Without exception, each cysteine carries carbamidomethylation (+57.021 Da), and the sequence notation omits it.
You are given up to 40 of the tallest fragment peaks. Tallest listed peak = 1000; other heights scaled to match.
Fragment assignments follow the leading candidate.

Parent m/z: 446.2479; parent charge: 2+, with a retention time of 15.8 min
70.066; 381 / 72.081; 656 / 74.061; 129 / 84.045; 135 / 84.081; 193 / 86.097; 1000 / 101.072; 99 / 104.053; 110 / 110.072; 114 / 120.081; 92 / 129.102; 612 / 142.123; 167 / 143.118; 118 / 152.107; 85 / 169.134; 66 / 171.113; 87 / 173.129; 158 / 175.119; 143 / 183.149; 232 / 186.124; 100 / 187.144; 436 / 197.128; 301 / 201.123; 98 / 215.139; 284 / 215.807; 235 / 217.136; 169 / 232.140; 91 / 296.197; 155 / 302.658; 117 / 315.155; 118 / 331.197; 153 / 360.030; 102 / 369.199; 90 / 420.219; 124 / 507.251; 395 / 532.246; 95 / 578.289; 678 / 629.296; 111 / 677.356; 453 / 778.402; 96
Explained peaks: immonium V = 72.081 | immonium T = 74.061 | immonium L/I = 86.097 | internal VA-CO = 143.118 | internal VA = 171.113 | internal TV-CO = 173.129 | y1 = 175.119 | a2 = 187.144 | b2-H2O = 197.128 | internal TV = 201.123 | b2 = 215.139 | y2 = 232.140 | b3-H2O = 296.197 | y4 = 420.219 | y5 = 507.251 | y6 = 578.289 | y7 = 677.356 | y8 = 778.402
Call: LTVASTSGR
Confidence: very strong, 99%
Alternatives: -
Elemental formula: C36H66N12O14 | Monoisotopic mass: 890.4821 Da | Mass error: -1.0 ppm | Backbone bonds with an ion: 7 of 8 | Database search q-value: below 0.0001 | From protein: Dolichyl-diphosphooligosaccharide--protein glycosyltransferase subunit 2 (EmuJ_000365000, A0A068Y2B5) | Protein positions: 559-567

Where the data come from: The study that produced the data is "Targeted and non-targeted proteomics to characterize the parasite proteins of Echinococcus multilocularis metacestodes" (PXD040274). Sample origin: Echinococcus multilocularis. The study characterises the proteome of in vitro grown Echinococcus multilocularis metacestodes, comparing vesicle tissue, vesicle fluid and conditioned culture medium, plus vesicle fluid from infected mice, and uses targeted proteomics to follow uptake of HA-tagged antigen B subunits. Recorded for this sample: material: metacestode vesicle tissue; method: nanoLC C18, Q Exactive, data-dependent label-free. Digestion of the proteins employed trypsin. Acquired with HCD fragmentation.